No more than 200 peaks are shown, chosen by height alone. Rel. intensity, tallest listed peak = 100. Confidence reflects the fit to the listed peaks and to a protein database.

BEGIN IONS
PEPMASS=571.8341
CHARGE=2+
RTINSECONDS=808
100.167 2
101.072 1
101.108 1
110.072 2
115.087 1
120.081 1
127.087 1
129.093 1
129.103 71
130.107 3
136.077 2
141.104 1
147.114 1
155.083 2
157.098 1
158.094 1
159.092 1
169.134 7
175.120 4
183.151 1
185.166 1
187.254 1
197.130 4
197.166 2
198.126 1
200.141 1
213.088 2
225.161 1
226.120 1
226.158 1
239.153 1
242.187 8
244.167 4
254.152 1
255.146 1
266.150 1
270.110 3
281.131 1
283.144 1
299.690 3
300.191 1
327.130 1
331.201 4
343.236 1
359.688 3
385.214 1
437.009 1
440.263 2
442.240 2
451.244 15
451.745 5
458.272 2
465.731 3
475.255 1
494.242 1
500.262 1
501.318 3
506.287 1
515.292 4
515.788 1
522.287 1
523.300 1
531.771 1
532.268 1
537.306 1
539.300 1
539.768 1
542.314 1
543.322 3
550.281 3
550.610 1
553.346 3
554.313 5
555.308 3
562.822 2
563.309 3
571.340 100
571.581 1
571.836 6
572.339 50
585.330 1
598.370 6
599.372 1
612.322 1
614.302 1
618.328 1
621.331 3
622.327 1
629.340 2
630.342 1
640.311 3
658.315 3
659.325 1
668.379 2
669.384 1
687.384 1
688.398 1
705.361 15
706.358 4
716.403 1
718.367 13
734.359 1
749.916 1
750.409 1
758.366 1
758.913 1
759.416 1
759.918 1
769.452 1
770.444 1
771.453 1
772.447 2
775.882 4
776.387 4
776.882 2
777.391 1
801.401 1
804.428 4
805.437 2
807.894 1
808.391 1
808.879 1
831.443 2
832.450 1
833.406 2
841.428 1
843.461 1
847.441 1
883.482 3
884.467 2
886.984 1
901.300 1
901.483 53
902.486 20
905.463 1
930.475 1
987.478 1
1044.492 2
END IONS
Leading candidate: LKPVSTWSPK
Est. probability: 0.99
Other candidates: none
Precursor mass error: +3.6 ppm | Explained intensity: 41% | Species: Acididesulfobacillus acetoxydans | Precursor neutral mass: 1141.654 Da | Stretches of unproven order: T6-W7
Labelled peaks:
- immonium K, 101.108
- y1-H2O, 129.103
- y1-H2O isotope, 130.107
- y1, 147.114
- immonium W, 159.092
- b2-NH3, 225.161
- y2-H2O, 226.158
- b2, 242.187
- y2, 244.167
- y3, 331.201
- y8-H2O(2+), 442.240
- y8(2+), 451.244
- y8(2+) isotope, 451.745
- y9-H2O(2+), 506.287
- y9(2+), 515.292
- precursor-H2O(2+), 562.822
- precursor(2+), 571.836
- y5, 618.328
- y6, 705.361
- y6 isotope, 706.358
- y7, 804.428
- y7 isotope, 805.437
- y8-H2O, 883.482
- y8-NH3, 884.467
- y8, 901.483
- y8 isotope, 902.486

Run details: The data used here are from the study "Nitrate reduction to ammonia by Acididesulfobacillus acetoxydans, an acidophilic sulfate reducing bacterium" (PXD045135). The sample is from Acididesulfobacillus acetoxydans. The sample: strain: DSM 29876; material: cells; medium: anoxic basal medium with glycerol and yeast extract; time: mid-exponential phase; treatment: sulfate as electron acceptor (20 mM sulfate). Cleaved with trypsin. Spectra were acquired by HCD fragmentation; the instrument was Orbitrap Exploris 480.